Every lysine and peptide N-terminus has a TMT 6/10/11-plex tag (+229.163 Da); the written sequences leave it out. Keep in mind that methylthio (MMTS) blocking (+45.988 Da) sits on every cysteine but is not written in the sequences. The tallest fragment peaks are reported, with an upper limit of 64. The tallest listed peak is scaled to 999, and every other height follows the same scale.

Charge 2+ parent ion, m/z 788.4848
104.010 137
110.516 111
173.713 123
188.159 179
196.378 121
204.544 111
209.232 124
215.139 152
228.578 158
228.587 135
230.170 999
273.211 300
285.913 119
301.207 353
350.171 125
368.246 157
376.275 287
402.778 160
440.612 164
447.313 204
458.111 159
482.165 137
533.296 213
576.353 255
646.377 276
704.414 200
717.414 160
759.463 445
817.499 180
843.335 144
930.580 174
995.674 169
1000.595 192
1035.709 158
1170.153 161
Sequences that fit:
1) AMTILLQEAK, 0.99
Mass error: +5.0 ppm
Share of listed intensity explained: 58%
Bond coverage: 8 of 9
From protein: Double-stranded RNA-specific adenosine deaminase (ADAR, A0A5F9DS41)
Residues: 518-527
Neutral mass: 1574.955 Da
Residues whose order the peaks leave open: M2-T3
Annotated peaks:
mz,ion
376.28,y1+
447.31,y2+
576.35,y3+
704.41,y4+
817.50,y5+
930.58,y6+
301.21,b1+
533.30,b3+
646.38,b4+
759.46,b5+
1000.60,b7+
273.21,a1+
215.14,internal TI
230.17,whole tag

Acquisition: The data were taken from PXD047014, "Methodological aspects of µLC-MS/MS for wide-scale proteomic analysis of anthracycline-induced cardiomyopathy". Organism of origin: Oryctolagus cuniculus. Recorded for this sample: strain: New Zealand White; material: left ventricular myocardium; tmt channels: daunorubicin-treated and saline control, 3 animals each. The sample was digested using trypsin. Acquisition details: instrument Q Exactive, fragmentation HCD.